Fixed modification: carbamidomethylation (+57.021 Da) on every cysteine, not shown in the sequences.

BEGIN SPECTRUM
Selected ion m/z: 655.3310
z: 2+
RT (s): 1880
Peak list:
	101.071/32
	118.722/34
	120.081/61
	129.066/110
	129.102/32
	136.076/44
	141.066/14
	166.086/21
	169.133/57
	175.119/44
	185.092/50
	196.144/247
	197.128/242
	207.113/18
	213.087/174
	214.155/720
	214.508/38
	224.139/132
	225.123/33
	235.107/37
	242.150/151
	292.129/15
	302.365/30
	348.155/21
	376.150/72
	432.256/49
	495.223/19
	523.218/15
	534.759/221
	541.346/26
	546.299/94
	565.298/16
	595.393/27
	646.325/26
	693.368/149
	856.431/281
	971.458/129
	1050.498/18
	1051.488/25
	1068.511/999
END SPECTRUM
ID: QIPDYFNGSIR
P(correct): 0.99
Modified residues: none | Cleavage: one end was not made by the enzyme | Stretches of unproven order: Q1-I2, G8-I10
Fragment ions:
ion	m/z
y1	175.119
y4	432.256
y5	546.299
y6	693.368
y7	856.431
y8	971.458
y9	1068.511
y9(2+)	534.759
b2	242.150
y9-H2O	1050.498
y9-NH3	1051.488
b2-H2O	224.139
b2-NH3	225.123
a1	101.071
a2	214.155
precursor-H2O(2+)	646.325
PD-CO internal	185.092
PD internal	213.087
PDY internal	376.150
PDYF internal	523.218
imm. F	120.081
imm. Y	136.076

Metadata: Sample organism: Legionella pneumophila. Proteins were digested with trypsin. The peptide ions were fragmented by HCD; the mass spectrometer was Q Exactive.